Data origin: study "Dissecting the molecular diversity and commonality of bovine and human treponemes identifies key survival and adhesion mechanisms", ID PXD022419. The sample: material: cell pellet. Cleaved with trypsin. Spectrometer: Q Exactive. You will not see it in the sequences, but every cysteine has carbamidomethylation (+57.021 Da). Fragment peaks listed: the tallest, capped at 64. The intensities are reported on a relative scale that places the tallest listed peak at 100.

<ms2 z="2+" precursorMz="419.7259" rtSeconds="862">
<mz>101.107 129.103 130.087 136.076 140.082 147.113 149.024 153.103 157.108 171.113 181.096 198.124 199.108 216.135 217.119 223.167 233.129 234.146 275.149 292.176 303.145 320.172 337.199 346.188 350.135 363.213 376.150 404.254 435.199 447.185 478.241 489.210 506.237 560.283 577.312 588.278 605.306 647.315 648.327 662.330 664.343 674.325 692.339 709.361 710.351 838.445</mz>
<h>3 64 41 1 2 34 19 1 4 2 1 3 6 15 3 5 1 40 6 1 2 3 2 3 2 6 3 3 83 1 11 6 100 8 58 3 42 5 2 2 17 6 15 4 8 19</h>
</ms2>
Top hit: RYDAVSK
Match confidence: 99%
Formula: C36H59N11O12 | Bond coverage: 5 of 6 | Source protein: Cytoplasmic filament protein A (cfpA, Q9RR47) | Position in protein: 291-297 | Precursor neutral mass: 837.437 Da
Fragment matches: imm(K) 101.107 | y1-H2O 129.103 | y1-NH3 130.087 | imm(Y) 136.076 | y1 147.113 | int. AV 171.113 | y2-H2O 216.135 | y2-NH3 217.119 | y2 234.146 | a2 292.176 | b2-NH3 303.145 | b2 320.172 | int. YDA 350.135 | y4 404.254 | b3 435.199 | a4 478.241 | b4-NH3 489.210 | b4 506.237 | a5 577.312 | b5-NH3 588.278 | b5 605.306 | a6 664.343 | b6-H2O 674.325 | b6 692.339 | precursor 838.445